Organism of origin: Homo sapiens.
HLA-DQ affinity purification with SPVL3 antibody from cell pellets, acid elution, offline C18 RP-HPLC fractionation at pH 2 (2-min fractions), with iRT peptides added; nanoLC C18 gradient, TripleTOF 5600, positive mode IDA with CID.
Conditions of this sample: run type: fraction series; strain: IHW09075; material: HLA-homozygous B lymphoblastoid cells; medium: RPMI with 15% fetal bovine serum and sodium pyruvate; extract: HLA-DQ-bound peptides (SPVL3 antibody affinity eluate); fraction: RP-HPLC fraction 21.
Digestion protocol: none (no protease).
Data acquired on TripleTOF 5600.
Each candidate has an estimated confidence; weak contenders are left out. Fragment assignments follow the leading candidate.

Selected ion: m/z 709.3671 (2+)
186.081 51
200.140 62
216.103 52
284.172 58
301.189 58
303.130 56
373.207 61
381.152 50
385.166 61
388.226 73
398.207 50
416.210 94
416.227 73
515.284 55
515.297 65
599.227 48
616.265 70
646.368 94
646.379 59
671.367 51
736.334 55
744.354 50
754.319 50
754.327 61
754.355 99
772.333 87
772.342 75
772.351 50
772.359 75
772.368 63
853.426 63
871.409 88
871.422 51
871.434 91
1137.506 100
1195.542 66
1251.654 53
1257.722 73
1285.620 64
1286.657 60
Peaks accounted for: 646.379 [y6+], 616.265 [b6+], 772.351 [b8+ +GV], 871.422 [b9+ +V], 1286.657 [b13+], 599.227 [b6-NH3+], 754.327 [b8-H2O+], 853.426 [b9-H2O+], 744.354 [a8+]
Best match: GQEETAGVVSTNLI [90%]
Chemical formula: C59H100N16O24 | Calculated mass: 1416.7096 Da | Error: +7.1 ppm | Bond coverage: 4 of 13 | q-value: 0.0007 | Protein: HLA class II histocompatibility antigen, DP beta 1 chain (HLA-DPB1, P04440) | Stretches of unproven order: G1-A6, G7-V8, S10-L13